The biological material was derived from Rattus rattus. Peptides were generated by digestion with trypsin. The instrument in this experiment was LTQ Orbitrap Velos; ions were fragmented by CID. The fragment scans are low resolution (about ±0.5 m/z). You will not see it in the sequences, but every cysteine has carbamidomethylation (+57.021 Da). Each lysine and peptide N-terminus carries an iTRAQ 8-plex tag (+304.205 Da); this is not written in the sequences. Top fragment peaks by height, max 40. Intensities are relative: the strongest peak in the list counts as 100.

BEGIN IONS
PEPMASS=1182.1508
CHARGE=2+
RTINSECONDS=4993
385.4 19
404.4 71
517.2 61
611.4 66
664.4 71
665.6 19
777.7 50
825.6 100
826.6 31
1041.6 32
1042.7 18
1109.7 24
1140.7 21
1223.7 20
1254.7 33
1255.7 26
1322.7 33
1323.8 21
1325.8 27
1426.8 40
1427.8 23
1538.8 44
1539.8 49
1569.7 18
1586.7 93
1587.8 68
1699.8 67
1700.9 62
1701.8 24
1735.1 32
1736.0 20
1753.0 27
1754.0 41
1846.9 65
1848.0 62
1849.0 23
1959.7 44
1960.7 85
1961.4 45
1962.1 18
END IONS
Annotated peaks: 385.4 y(3) +PLR, 611.4 y(5) +PE, 825.6 y(7) +TI, 1041.6 y(9) +TD, 1140.7 y(10) +V, 1254.7 y(11) +N, 1325.8 y(12) +A, 1426.8 y(13) +T, 1586.7 y(14) +C, 1699.8 y(15) +I, 1846.9 y(16) +F, 1959.7 y(17) +L, 404.4 b(1) +V, 517.2 b(2) +L, 664.4 b(3) +F, 777.7 b(4) +I, 1109.7 b(7) +CTA, 1223.7 b(8) +N, 1322.7 b(9) +V, 1538.8 b(11) +TD, 1753.0 b(13) +TI, 1569.7 y(14)-NH3, 1962.1 b(15)-NH3, 665.6 b(3) iso1, 826.6 y(7) iso1, 1042.7 y(9) iso1, 1255.7 y(11) iso1, 1323.8 b(9) iso1, 1427.8 y(13) iso1, 1539.8 b(11) iso1, 1587.8 y(14) iso1, 1700.9 y(15) iso1, 1848.0 y(16) iso1
Proposed peptides:
1) VLFICTANVTDTIPEPLR (99%)
Share of listed intensity explained: 84%; Bond coverage: 12 of 17; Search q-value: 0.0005